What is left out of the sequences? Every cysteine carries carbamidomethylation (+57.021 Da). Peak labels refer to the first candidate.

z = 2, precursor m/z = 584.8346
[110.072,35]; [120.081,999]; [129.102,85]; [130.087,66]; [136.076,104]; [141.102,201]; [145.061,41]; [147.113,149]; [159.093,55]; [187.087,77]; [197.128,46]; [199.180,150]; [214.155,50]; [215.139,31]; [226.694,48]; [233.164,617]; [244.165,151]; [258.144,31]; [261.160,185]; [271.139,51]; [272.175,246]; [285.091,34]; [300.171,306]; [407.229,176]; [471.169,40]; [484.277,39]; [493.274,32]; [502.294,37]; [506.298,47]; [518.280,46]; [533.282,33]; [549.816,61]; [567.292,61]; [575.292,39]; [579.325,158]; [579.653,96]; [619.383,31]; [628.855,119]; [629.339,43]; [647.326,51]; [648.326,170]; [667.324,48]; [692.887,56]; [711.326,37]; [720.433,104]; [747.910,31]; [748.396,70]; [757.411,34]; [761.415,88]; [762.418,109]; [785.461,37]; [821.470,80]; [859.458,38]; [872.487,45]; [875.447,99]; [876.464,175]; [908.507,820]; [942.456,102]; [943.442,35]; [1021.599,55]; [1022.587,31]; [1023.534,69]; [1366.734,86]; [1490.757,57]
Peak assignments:
ion	m/z
y1 +K	147.113
y2 +P	244.165
y3 +Y	407.229
y4 +V	506.298
y5 +I	619.383
y6 +T	720.433
y7 +T	821.470
y8 +S	908.507
y9 +L	1021.599
b2 +FL	261.160
y1-H2O	129.102
y1-NH3	130.087
y9-H2O++	502.294
a2	233.164
int TI-H2O	197.128
int TI	215.139
F immonium	120.081
Y immonium	136.076
Sequence: FLSTTIVYPK
Confidence: secure, 99%
Modified residues: none
Chemical formula: C57H89N11O15
Intensity explained: 52%
Protein match: Refilin-B (RFLNB, Q8N5W9)
Taxon: Homo sapiens
Precursor neutral mass: 1167.655 Da
Residues the ladder does not order: none

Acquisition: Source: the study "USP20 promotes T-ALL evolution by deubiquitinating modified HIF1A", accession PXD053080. In terms of species, the sample is from Homo sapiens. Sample details: material: cell lysate immunoprecipitate; genotype: USP20-Flag overexpression; treatment: anti-Flag (USP20-Flag) pull-down. Digestion: trypsin. Acquisition instrument: Orbitrap Exploris 480. Fragment m/z values are singly charged equivalents where a charge could be assigned, and as recorded otherwise.